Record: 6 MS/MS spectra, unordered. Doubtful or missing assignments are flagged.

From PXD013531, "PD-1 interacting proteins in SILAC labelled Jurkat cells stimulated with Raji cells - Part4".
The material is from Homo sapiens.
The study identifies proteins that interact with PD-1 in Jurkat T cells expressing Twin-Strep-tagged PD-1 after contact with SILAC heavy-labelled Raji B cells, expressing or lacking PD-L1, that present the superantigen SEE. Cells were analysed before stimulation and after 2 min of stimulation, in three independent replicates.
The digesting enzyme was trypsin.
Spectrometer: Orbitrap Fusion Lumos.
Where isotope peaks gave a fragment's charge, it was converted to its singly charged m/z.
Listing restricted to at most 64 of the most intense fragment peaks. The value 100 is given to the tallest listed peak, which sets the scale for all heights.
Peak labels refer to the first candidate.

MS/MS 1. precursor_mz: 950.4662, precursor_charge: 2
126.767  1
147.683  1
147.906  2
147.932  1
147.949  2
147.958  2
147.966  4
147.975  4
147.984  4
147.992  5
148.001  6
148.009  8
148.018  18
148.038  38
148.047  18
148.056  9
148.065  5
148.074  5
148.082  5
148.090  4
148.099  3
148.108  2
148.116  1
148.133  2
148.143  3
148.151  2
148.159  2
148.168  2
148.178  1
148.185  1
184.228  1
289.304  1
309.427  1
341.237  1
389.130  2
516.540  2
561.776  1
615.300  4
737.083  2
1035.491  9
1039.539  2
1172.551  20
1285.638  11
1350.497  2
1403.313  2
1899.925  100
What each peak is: 1035.49 is y8+ | 1172.55 is y9+ +H | 1285.64 is y10+ +L | 389.13 is b4+ | 615.30 is b6+ +LI | 1899.93 is prec+
Top candidate: DGSELILHFVTQC[+57.0215]NTR[+10.0083] (moderate)

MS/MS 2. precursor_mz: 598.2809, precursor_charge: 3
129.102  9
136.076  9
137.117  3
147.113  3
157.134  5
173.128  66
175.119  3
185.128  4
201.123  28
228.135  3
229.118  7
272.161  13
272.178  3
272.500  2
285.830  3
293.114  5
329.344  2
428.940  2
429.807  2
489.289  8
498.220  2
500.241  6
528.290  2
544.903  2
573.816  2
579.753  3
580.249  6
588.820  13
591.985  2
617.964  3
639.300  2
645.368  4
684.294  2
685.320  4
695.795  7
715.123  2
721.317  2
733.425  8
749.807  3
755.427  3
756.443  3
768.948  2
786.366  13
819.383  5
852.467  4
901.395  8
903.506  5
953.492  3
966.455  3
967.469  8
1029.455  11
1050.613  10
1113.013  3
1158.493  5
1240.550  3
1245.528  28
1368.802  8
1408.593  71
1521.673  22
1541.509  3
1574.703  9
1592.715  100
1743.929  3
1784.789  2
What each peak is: 175.12 is y1+ +R | 500.24 is y3+ +MH[+57.0215] | 685.32 is y5+ +GQ | 786.37 is y6+ +T | 901.40 is y7+ +D | 1029.46 is y8+ +Q | 1158.49 is y9+ +E | 579.75 is y9++ | 1245.53 is y10+ +S | 1408.59 is y11+ +Y | 1521.67 is y12+ +I | 1592.72 is y13+ +A | 201.12 is b2+ +TV | 272.16 is b3+ +A | 695.80 is y11-H2O++ | 1574.70 is y13-H2O+ | 173.13 is a2+ | 157.13 is internal-AI-CO | 185.13 is internal-AI | 136.08 is imm. Y
Top candidate: TVAIYSEQDTGQMH[+57.0215]R (weak); else TVAIYSEQDTGQM[+57.0215]HR (very weak)

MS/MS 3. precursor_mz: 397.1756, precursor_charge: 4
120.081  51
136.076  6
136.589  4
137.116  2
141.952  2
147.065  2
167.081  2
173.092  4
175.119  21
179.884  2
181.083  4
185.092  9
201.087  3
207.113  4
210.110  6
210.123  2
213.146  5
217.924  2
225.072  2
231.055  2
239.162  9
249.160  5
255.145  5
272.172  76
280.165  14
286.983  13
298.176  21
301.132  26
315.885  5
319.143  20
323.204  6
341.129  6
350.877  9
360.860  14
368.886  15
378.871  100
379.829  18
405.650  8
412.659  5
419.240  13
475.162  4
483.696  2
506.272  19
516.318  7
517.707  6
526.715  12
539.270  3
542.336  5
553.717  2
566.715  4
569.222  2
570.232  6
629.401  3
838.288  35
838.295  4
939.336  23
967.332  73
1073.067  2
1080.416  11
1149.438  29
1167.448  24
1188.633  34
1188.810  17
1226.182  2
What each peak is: 175.12 is y1+ +R | 272.17 is y2+ +P | 136.59 is y2++ | 419.24 is y3+ +F | 210.12 is y3++ | 506.27 is y4+ +S | 201.09 is b2+ +AE | 838.29 is b8+ | 967.33 is b9+ +E | 1080.42 is b10+ +L | 1167.45 is b11+ +S | 255.15 is y2-NH3+ | 1149.44 is b11-H2O+ | 173.09 is a2+ | 939.34 is a9+ | 120.08 is imm. F
Top candidate: AEAEAQAEELSFPR with a calcium ion in place of two protons (+37.947 Da) (unlocalised) (strong)
Protein match: Pyruvate carboxylase, mitochondrial (PC, P11498)
Location: 929-942

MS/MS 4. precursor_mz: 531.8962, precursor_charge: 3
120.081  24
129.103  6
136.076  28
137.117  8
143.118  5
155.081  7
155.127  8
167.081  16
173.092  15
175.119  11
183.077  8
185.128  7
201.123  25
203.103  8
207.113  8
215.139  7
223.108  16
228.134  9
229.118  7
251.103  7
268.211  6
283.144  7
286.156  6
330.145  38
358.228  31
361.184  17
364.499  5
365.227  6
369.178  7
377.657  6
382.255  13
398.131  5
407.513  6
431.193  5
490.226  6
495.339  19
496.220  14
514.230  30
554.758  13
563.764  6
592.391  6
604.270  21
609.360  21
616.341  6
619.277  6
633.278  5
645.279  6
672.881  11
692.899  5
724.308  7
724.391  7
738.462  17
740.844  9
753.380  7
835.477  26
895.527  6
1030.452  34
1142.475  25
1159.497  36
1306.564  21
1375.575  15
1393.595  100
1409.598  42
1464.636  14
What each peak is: none
Top candidate: not identified

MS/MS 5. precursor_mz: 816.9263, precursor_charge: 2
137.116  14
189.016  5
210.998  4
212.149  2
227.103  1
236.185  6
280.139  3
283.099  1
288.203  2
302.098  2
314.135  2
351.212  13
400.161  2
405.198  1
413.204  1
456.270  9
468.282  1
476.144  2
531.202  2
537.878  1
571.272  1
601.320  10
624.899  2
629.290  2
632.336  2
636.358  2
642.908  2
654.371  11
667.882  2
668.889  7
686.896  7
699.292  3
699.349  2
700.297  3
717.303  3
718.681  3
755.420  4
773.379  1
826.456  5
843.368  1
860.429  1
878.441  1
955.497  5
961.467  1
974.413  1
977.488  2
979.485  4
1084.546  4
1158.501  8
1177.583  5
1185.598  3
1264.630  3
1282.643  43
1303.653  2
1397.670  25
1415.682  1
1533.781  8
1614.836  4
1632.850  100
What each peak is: 212.15 is y2+ +GK[+8.0142] | 456.27 is y4+ +PF | 654.37 is y6+ +PT | 755.42 is y7+ +T | 826.46 is y8+ +A | 955.50 is y9+ +E | 1084.55 is y10+ +E | 1185.60 is y11+ +T | 1282.64 is y12+ +P | 1397.67 is y13+ +D | 1533.78 is y14+ +K[+8.0142] | 236.19 is b2+ +VK[+8.0142] | 351.21 is b3+ +D | 878.44 is b8+ | 979.49 is b9+ +T | 1177.58 is b11+ +PT | 137.12 is y1-H2O+ | 636.36 is y6-H2O+ | 1264.63 is y12-H2O+ | 860.43 is b8-H2O+ | 961.47 is b9-H2O+ | 1632.85 is prec+ | 314.14 is internal-DPT
Top candidate: VK[+8.0142]DPTEEATPTPFGK[+8.0142] (very strong)
Protein match: Rab3 GTPase-activating protein non-catalytic subunit (RAB3GAP2, Q9H2M9)
Location: 1234-1248

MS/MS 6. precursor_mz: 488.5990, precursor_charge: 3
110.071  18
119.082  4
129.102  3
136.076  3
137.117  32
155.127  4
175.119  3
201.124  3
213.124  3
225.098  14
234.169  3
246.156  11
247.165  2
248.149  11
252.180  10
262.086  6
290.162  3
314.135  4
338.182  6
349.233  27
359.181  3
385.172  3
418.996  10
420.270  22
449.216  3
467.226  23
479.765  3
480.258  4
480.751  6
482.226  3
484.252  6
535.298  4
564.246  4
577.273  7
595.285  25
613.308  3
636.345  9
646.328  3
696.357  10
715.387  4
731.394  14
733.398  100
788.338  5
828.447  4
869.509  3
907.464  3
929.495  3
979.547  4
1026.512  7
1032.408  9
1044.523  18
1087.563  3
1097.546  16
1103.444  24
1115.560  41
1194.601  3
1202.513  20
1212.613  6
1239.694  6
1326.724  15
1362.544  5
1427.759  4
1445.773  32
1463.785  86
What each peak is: 155.13 is y1+ +K[+8.0142] | 252.18 is y2+ +P | 349.23 is y3+ +P | 175.12 is y3++ | 420.27 is y4+ +A | 535.30 is y5+ +D | 636.35 is y6+ +T | 733.40 is y7+ +P | 869.51 is y8+ +K[+8.0142] | 1239.69 is y11+ +LEQ | 1326.72 is y12+ +S | 225.10 is b2+ +HS | 338.18 is b3+ +L | 467.23 is b4+ +E | 595.29 is b5+ +Q | 731.39 is b6+ +K[+8.0142] | 828.45 is b7+ +P | 929.50 is b8+ +T | 1044.52 is b9+ +D | 1115.56 is b10+ +A | 1212.61 is b11+ +P | 137.12 is y1-H2O+ | 234.17 is y2-H2O+ | 715.39 is y7-H2O+ | 979.55 is y9-H2O+ | 449.22 is b4-H2O+ | 577.27 is b5-H2O+ | 1026.51 is b9-H2O+ | 1097.55 is b10-H2O+ | 1194.60 is b11-H2O+ | 646.33 is b12-H2O++ | 1087.56 is a10+ | 1463.79 is prec+ | 201.12 is internal-SL | 314.14 is internal-PTD | 385.17 is internal-PTDA | 482.23 is internal-PTDAP | 110.07 is imm. H
Top candidate: HSLEQK[+8.0142]PTDAPPK[+8.0142] (very strong)
Protein match: HLA class II histocompatibility antigen gamma chain (CD74, P04233)
Location: 196-208